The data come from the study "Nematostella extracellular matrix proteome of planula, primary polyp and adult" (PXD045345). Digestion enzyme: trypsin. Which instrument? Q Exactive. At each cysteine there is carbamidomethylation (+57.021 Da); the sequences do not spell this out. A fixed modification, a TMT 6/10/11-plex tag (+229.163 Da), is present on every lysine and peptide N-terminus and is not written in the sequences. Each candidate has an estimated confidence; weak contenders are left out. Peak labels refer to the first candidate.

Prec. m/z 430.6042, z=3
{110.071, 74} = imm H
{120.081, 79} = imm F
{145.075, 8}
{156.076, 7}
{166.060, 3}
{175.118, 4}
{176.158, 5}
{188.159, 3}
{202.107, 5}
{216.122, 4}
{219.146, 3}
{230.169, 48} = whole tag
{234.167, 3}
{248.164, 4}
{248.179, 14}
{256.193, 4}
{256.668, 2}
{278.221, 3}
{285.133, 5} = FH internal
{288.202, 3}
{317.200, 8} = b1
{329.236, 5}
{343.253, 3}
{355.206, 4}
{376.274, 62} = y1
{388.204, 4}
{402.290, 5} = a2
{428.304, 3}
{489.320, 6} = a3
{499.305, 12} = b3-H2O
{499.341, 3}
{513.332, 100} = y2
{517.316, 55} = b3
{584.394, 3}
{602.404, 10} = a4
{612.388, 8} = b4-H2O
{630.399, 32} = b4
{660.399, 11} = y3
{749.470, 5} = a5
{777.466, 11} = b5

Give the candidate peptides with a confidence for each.
1. SLSLFHK - probable, 95%